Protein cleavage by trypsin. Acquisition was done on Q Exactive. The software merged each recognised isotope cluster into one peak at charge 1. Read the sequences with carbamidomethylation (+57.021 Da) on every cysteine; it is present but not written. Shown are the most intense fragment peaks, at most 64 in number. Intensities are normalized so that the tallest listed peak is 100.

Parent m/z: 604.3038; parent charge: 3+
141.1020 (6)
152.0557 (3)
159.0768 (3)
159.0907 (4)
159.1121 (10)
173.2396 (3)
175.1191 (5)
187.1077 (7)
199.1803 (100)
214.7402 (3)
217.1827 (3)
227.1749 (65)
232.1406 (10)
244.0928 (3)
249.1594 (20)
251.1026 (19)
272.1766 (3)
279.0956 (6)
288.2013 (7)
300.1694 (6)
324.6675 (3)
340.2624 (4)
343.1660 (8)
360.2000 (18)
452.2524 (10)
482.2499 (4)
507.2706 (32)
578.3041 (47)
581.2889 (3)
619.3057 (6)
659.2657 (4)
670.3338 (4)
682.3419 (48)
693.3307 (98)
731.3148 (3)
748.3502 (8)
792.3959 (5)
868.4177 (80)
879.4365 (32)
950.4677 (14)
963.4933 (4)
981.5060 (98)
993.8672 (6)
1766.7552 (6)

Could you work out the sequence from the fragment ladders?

Precursor: m/z 604.3038; charge: 3+; neutral mass: 1809.890 Da.

y ions read from the C-terminal end; the starting point is water plus a proton (19.018):
y1 175.1191: +156.1013 = R
y2 232.1406: +57.0215 = G
y3 360.2000: +128.0594 = Q
y4 507.2706: +147.0706 = F
y5 578.3041: +71.0335 = A
y6 693.3307: +115.0266 = D
y7 792.3959: +99.0652 = V
y8 879.4365: +87.0406 = S
y9 950.4677: +71.0312 = A
Going from the last y ion to the whole peptide (MH+): 860.43 = an unread stretch

From the N-terminus, the b series, with one proton (1.007) as its origin:
b ion 619.3057: +618.2984 = an unread stretch
b ion 748.3502: +129.0445 = E

Between the cleavages of b 748.3502 and y 950.4677, by the precursor mass: 113.09 = L/I

These singly charged ions give only part of the sequence: {618.2984}ELASVDAFQGR. L = Leu or Ile.

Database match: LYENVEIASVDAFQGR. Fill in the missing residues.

618.2984 Da is LYENV, whose residues add up to 618.301.
The whole peptide comes to 1809.890 Da, against 1809.890 measured.

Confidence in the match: secure
Identified fragments: 175.1191 y1, 232.1406 y2, 249.1594 a2, 360.2000 y3, 507.2706 y4, 578.3041 y5, 619.3057 b5, 693.3307 y6, 748.3502 b6, 792.3959 y7, 879.4365 y8, 950.4677 y9